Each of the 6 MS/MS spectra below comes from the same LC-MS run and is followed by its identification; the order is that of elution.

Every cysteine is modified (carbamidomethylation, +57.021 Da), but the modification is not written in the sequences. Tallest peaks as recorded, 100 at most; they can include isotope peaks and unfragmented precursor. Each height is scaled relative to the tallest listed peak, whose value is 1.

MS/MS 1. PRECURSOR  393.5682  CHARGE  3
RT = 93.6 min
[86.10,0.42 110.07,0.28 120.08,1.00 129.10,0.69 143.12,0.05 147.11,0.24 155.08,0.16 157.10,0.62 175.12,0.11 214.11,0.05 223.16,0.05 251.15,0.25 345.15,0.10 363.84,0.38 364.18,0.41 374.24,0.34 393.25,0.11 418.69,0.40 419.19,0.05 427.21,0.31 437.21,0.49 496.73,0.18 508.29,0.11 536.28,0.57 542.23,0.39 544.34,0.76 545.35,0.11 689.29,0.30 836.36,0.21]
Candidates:
#1 HIGEVVGIGAVK: very strong, 99%
Mass error: +0.7 ppm | Backbone bonds with an ion: 6 of 11 | Source protein: Arginine--tRNA ligase (argS, Q88CU1) | Protein's organism: Pseudomonas putida
Fragment annotation:
86.10: L/I immonium
110.07: H immonium
129.10: y1-H2O
147.11: y1
223.16: a2
251.15: b2
374.24: y4
437.21: b4
508.29: a5
536.28: b5
544.34: y6

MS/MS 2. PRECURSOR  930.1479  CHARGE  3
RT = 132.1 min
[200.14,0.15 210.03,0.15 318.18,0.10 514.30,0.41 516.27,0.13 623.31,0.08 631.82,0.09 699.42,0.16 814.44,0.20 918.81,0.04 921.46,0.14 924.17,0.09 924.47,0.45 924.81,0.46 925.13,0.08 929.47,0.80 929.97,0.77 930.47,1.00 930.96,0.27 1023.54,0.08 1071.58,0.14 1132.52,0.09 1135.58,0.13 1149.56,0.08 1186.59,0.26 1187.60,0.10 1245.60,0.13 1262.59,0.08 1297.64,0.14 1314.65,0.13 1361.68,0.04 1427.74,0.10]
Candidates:
#1 QVETDGKEYVIVLQDGTVDGKPVKGN: strong, 90%
Mass error: -2.6 ppm | Backbone bonds with an ion: 10 of 25 | Source protein: Dehydrogenase (PP_1663, Q88MB1) | Protein's organism: Pseudomonas putida
Fragment annotation:
200.14: a2
318.18: y3
514.30: y5
623.31: b11-NH3^2+
631.82: b11^2+
699.42: y7
814.44: y8
924.47: parent-NH3^3+
924.81: parent-NH3^3+ iso1
925.13: parent-NH3^3+ iso2
1071.58: y11
1132.52: b10-NH3
1149.56: b10
1186.59: y12
1187.60: y12 iso1
1245.60: b11-NH3
1297.64: y13-NH3
1314.65: y13
1361.68: b12
1427.74: y14

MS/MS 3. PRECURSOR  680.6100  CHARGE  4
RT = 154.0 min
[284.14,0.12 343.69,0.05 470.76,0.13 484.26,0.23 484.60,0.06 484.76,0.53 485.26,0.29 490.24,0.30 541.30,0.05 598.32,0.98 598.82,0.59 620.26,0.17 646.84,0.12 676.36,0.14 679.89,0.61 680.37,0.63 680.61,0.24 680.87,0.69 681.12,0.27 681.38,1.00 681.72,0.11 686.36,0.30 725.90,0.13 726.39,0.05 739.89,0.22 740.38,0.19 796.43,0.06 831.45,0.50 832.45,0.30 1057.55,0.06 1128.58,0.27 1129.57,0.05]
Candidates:
#1 RQQAIYAHLNPWIANGSIHAVTMK: strong, 90%
Mass error: -2.5 ppm | Backbone bonds with an ion: 10 of 23 | Source protein: BolA family protein (ttg2F, Q88P89) | Protein's organism: Pseudomonas putida
Fragment annotation:
284.14: internal PW
343.69: y6^2+
484.26: b4
484.76: b8^2+
485.26: b8^2+ iso1
541.30: b9^2+
598.32: b10^2+
598.82: b10^2+ iso1
646.84: b11^2+
676.36: parent-NH3^4+
680.61: parent^4+
686.36: y6
739.89: b12^2+
740.38: b12^2+ iso1
796.43: b13^2+
831.45: b7
832.45: b7 iso1
1057.55: y10
1128.58: y11

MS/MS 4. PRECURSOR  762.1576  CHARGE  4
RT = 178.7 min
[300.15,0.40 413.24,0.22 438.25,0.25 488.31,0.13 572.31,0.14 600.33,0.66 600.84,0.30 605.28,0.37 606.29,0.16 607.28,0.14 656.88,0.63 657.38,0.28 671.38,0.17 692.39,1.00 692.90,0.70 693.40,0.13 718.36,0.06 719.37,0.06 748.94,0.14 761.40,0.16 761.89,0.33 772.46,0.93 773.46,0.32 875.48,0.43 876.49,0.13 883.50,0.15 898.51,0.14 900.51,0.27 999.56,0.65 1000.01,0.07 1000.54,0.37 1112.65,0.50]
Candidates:
#1 NRLGHTPVPVQLAIGSEDNFQGQVDLIK: strong, 90%
Mass error: -1.0 ppm | Backbone bonds with an ion: 9 of 27 | Source protein: Elongation factor G 1 (fusA, Q88QN8) | Protein's organism: Pseudomonas putida
Fragment annotation:
438.25: b8^2+
488.31: y4
572.31: y10-H2O^2+
600.33: b11^2+
600.84: b11^2+ iso1
656.88: b12^2+
657.38: b12^2+ iso1
692.39: b13^2+
692.90: b13^2+ iso1
693.40: b13^2+ iso2
748.94: b14^2+
772.46: y7
773.46: y7 iso1
875.48: b8
876.49: b8 iso1
883.50: y8-NH3
900.51: y8
1000.01: b19^2+
Likely also present: LDAIITNLVTAQPR/2 at m/z 762.94, with b3 300.15, b4 413.24, y6 671.38, y8 898.51, y10 1112.65

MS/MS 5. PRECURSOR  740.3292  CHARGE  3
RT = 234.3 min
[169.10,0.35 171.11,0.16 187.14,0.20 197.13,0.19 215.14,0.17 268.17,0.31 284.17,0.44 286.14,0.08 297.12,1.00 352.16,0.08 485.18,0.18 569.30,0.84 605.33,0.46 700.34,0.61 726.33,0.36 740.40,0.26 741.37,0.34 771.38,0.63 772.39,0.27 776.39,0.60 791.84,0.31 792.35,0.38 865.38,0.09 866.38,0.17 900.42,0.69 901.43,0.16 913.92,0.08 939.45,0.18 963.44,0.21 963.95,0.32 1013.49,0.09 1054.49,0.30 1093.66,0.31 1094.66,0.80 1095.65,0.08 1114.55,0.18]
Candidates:
#1 (-17.03)-QANMGFTDFGLDYGNPDFVK: strong, 90%
Mass error: -0.9 ppm | Backbone bonds with an ion: 7 of 19 | Source protein: Acetolactate synthase (PP_1157, Q877U6) | Protein's organism: Pseudomonas putida
Fragment annotation:
197.13: y3^2+
286.14: internal GLD
297.12: b3
485.18: b5
605.33: y5
776.39: y7
939.45: y8
1054.49: y9

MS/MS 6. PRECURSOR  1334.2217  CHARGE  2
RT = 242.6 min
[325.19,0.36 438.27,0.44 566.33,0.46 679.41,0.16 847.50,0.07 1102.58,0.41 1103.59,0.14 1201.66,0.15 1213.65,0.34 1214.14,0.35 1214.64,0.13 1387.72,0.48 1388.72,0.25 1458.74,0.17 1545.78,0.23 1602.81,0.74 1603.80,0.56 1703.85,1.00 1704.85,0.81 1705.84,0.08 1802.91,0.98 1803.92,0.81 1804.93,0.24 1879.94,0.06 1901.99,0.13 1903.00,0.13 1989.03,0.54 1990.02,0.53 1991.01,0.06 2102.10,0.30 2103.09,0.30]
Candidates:
#1 AGIPAGVLSVVTGSAGEVGGELTGNSLVR: strong, 90%
Mass error: +1.9 ppm | Backbone bonds with an ion: 12 of 28 | Source protein: Glutarate-semialdehyde dehydrogenase (davD, Q88RC0) | Protein's organism: Pseudomonas putida
Fragment annotation:
325.19: internal PAGV
438.27: internal PAGVL
566.33: b7
679.41: b8
847.50: b10-H2O
1102.58: y11
1103.59: y11 iso1
1201.66: y12
1213.65: y26^2+
1214.14: y26^2+ iso1
1214.64: y26^2+ iso2
1387.72: y14
1388.72: y14 iso1
1458.74: y15
1545.78: y16
1602.81: y17
1703.85: y18
1704.85: y18 iso1
1705.84: y18 iso2
1802.91: y19
1803.92: y19 iso1
1804.93: y19 iso2
1901.99: y20
1903.00: y20 iso1
1989.03: y21
1990.02: y21 iso1
1991.01: y21 iso2
2102.10: y22
2103.09: y22 iso1

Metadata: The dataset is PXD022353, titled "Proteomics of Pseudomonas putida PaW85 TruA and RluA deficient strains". The sample comes from Pseudomonas putida KT2440. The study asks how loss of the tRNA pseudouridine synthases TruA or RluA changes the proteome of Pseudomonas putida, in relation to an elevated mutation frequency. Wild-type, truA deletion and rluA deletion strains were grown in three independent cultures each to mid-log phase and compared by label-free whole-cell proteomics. Experimental condition: strain: PaW85 (KT2440 isogenic); material: whole cells; genotype: rluA deletion; medium: M9 glucose + casamino acids; time: mid-log phase. Protease: trypsin. Acquired on LTQ Orbitrap XL.